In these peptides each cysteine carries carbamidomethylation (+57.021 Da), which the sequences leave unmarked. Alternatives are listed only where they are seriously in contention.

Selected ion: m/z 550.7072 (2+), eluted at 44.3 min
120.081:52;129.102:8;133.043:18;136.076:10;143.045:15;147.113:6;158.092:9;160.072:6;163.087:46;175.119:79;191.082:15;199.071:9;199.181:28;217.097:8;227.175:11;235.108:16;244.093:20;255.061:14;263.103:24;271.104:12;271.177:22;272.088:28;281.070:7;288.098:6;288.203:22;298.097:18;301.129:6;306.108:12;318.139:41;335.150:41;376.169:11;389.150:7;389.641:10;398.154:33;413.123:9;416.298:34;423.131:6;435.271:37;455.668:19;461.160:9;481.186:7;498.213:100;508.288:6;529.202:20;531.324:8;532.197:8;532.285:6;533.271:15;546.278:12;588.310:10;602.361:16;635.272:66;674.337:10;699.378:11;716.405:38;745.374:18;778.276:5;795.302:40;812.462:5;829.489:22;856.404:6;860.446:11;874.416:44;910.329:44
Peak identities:
mz,ion
498.213,y3
175.119,y1
635.272,y4
120.081,immonium F
163.087,a1
910.329,y6
335.150,y2
318.139,y4(2+)
795.302,y5
398.154,y5(2+)
455.668,y6(2+)
298.097,int CH
133.043,immonium C(cam)
191.082,b1
306.108,b2
136.076,immonium Y
389.641,y5-NH3(2+)
413.123,int DCH
461.160,int CHY
158.092,y1-NH3
481.186,y3-NH3
288.098,b2-H2O
301.129,int HY
778.276,y5-NH3
First choice: (carb)-FDCHYCR (0.99)
PTMs: carbamylation on the N-terminus
Molecular formula: C45H61N15O14S2
Calculated mass: 1099.3964 Da
Precursor mass error: +3.1 ppm
Protein match: Four and a half LIM domains protein 1 (FHL1, Q13642)
Residues: 5-11
Protein's organism: Homo sapiens

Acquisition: This sample is of Homo sapiens origin. Recorded for this sample: clinical group: histologically normal; time: fetal; material: brain; extract: basic reversed-phase peptide fractionation; method: basic reversed-phase fractionation, LTQ Orbitrap Elite; fraction: 24. The protease used was trypsin. Peptide fragmentation: HCD.